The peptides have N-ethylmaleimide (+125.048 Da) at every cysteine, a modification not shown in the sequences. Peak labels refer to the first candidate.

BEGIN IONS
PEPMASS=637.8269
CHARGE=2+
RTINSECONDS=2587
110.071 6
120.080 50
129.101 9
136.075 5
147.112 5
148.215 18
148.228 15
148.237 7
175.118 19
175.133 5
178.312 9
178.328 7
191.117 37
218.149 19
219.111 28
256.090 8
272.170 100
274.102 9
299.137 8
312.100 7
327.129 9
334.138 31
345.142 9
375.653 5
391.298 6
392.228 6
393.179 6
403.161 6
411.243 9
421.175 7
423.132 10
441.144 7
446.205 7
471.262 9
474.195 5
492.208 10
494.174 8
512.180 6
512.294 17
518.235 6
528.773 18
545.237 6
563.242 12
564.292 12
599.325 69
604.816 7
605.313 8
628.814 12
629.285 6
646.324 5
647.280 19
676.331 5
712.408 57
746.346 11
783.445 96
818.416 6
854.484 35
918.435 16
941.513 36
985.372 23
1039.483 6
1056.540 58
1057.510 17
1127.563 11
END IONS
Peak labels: 175.118 y1 +R, 411.243 y3 +HV, 512.294 y4 +T, 599.325 y5 +S, 712.408 y6 +L, 783.445 y7 +A, 392.228 y7^2, 854.484 y8 +A, 941.513 y9 +S, 471.262 y9^2, 1056.540 y10 +D, 528.773 y10^2, 1127.563 y11 +A, 564.292 y11^2, 219.111 b2 +FA, 334.138 b3 +D, 421.175 b4 +S, 492.208 b5 +A, 563.242 b6 +A, 676.331 b7 +L, 403.161 b4-H2O, 474.195 b5-H2O, 545.237 b6-H2O, 191.117 a2, 628.814 precursor-H2O^2, 256.090 int. ADS-H2O, 274.102 int. ADS, 345.142 int. ADSA, 110.071 immonium H, 120.080 immonium F
Matches:
#1 FADSAALSTHVR, confident, 99%
Molecular formula: C55H87N17O18; Monoisotopic mass: 1273.6415 Da; Matched intensity: 63%; Cleavages seen: 10 of 11; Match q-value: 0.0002; Stretches of unproven order: H10-V11

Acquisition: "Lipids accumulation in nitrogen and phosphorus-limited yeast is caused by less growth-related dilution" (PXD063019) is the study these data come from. Species in the dataset: Yarrowia lipolytica and Rhodotorula toruloides. Sample conditions: strain: IFO0880; material: cells; method: label-free data-dependent acquisition, Orbitrap Fusion Lumos. The peptides come from proteins digested with trypsin. The spectra were recorded with HCD fragmentation.